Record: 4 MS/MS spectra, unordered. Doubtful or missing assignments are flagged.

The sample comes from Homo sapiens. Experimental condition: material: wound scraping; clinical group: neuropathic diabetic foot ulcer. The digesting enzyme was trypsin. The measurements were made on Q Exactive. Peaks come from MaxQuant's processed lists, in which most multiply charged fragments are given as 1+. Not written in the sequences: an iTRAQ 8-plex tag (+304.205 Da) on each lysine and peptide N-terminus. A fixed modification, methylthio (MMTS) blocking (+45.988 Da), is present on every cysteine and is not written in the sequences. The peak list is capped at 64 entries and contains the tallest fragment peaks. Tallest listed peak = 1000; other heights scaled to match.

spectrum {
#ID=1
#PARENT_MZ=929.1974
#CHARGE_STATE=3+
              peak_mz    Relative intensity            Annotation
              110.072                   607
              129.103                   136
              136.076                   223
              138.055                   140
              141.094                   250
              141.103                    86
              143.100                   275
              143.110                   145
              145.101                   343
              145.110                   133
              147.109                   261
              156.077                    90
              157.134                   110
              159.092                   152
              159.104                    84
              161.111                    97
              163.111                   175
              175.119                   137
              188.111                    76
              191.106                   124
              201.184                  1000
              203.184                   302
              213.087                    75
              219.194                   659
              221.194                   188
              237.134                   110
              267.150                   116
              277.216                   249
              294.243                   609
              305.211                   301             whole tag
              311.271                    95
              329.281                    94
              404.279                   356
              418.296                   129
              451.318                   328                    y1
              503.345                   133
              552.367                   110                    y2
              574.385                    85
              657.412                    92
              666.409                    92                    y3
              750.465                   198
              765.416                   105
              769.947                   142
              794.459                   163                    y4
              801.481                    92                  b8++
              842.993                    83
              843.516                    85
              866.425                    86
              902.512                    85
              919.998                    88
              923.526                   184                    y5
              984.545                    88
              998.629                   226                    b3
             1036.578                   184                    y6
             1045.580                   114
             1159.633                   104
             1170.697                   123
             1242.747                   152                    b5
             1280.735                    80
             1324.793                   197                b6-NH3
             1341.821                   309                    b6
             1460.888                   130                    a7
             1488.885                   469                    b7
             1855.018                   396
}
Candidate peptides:
1) FNKPFVFLM(+15.99)IEQNTK picked at isotope +1	almost certain, 99%

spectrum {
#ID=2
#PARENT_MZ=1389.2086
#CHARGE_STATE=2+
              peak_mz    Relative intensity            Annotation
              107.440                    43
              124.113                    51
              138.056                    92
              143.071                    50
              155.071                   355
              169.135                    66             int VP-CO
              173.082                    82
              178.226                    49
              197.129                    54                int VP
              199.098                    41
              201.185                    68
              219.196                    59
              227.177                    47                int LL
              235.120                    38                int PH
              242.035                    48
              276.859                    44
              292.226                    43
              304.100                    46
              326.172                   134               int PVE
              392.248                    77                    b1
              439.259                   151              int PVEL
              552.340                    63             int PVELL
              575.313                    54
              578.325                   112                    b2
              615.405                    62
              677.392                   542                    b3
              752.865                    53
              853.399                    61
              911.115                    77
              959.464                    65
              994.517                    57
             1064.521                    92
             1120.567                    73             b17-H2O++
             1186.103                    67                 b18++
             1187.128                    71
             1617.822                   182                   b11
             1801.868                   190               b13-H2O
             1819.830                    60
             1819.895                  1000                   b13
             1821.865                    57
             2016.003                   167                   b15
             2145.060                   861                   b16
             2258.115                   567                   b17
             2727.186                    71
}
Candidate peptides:
1) SWVPHTFESELSDPVELLVAES picked at isotope +2	highly likely, 90%

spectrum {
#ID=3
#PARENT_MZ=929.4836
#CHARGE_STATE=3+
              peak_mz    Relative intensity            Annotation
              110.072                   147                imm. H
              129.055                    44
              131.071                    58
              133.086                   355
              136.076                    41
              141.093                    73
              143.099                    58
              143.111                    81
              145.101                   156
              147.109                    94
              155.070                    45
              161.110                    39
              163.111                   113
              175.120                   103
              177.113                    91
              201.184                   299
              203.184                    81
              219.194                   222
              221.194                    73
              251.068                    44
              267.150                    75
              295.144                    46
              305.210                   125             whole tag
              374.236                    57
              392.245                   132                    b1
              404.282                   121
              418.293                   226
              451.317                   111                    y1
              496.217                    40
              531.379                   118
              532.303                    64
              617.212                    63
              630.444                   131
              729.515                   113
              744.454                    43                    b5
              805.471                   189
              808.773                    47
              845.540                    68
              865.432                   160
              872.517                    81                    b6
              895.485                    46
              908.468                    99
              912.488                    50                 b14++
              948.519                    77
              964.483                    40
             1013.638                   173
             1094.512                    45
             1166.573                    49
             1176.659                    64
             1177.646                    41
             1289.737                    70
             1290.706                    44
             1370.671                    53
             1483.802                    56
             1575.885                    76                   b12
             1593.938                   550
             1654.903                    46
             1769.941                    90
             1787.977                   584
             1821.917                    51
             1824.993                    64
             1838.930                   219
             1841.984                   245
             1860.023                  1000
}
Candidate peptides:
1) SPVGVQPILNEHTFCAGM(+15.99)SK picked at isotope +1	about even, 55%
2) anything else	about even, 45%

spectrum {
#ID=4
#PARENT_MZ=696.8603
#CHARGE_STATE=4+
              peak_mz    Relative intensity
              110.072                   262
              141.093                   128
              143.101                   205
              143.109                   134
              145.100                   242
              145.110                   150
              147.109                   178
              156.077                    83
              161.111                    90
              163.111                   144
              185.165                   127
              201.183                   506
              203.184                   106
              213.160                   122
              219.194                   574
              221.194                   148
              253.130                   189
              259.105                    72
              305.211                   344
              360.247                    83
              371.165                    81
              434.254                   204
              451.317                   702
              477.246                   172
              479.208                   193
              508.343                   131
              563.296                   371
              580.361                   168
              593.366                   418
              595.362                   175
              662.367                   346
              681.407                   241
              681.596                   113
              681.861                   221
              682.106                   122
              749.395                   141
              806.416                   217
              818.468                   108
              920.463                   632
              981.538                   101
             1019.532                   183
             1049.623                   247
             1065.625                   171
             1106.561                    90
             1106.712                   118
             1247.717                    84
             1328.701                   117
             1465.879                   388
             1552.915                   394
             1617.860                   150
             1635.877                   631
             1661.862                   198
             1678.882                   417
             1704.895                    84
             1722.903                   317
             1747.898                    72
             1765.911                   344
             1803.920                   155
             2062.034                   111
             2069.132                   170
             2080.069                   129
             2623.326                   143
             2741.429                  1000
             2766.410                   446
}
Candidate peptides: unknown